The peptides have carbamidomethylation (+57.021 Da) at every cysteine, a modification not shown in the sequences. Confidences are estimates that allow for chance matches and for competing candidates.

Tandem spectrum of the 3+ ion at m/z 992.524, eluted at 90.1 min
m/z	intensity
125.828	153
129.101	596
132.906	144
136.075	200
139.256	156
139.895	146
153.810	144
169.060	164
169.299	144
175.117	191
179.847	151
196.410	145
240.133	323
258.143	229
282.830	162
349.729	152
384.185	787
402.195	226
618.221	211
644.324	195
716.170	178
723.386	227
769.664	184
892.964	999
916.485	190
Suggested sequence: (carb)-LTSGIEVTAYIPGEGHNLQEHSIVLVR, probability 40%
Precursor neutral mass: 2974.550 Da
Interpreted peaks:
a1	129.101
Y immonium	136.075
y1	175.117
b2-H2O	240.133
b2	258.143
b4-H2O	384.185
b4	402.195
b6	644.324
y16²⁺	892.964

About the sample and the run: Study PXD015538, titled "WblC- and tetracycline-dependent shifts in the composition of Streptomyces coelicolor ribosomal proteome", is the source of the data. The biological material was derived from Streptomyces coelicolor A3(2). Sample conditions: strain: A3(2); material: 70S ribosome fraction; genotype: wblC deletion mutant; treatment: tetracycline; dose: 0.25 µg/ml; time: 2 h. The peptides result from digestion with trypsin. Note that the data were acquired on Q Exactive with HCD fragmentation.